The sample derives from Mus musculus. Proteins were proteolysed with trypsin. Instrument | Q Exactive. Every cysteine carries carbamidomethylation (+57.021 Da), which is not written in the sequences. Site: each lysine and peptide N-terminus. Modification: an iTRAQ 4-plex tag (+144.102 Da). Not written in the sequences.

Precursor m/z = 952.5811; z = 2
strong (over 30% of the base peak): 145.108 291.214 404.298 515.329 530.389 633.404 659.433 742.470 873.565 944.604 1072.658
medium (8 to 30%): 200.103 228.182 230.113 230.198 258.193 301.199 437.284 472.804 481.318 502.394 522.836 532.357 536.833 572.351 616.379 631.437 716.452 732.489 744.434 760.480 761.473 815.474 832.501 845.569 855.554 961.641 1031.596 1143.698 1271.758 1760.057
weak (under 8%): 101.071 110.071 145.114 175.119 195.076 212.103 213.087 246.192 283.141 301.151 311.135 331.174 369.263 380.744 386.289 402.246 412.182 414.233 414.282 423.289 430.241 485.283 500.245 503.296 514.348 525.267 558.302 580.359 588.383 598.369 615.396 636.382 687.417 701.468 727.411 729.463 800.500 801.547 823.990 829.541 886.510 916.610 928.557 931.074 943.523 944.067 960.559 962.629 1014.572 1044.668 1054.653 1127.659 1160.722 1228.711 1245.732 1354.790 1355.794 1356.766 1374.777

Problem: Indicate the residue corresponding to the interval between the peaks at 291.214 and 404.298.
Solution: That is a gap of 113.084, so it matches leucine or isoleucine (L/I) (residue mass 113.084).

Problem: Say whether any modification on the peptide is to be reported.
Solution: None to report.

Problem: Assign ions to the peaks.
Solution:
immonium Q	101.071
intact tag	145.108
internal AQ	200.103
internal QT-H2O	212.103
internal QT	230.113
a1	230.198
b1	258.193
internal AQT-H2O	283.141
y1	291.214
internal AQT	301.151
y2-H2O	386.289
internal KE	402.246
y2	404.298
internal TLAQ	414.233
b6 2+	472.804
internal KET-H2O	485.283
a2	502.394
internal KET	503.296
y3-H2O	514.348
y3-NH3	515.329
b2	530.389
y3	532.357
b7 2+	536.833
b8 2+	572.351
y4-H2O	615.396
y4-NH3	616.379
a3	631.437
y4	633.404
b9 2+	636.382
b3	659.433
a4	732.489
b4-H2O	742.470
y5-NH3	744.434
b4	760.480
y6-NH3	815.474
y12 2+	823.990
y6	832.501
a5	845.569
b5-H2O	855.554
b5	873.565
a6	916.610
parent-NH3 2+	944.067
b6	944.604
y7	960.559
y8-NH3	1014.572
y8	1031.596
a7	1044.668
b7-H2O	1054.653
b7	1072.658
y9-NH3	1127.659
b8	1143.698
y10-NH3	1228.711
y10	1245.732
b9	1271.758
b10-H2O	1354.790
b10-H2O M+1	1355.794
y11-H2O	1356.766
y11	1374.777

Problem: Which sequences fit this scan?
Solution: {"LKETLAQAQTQLK": "almost certain"}

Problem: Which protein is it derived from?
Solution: Tektin-1 (Tekt1, Q9DAJ2), residues 351 to 363.

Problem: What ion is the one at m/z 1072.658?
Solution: The peak at m/z 1072.658 comes from b7, that is, the first 7 residues (LKETLAQ), charge 1+.

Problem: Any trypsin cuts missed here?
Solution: 1 left uncut: after K2.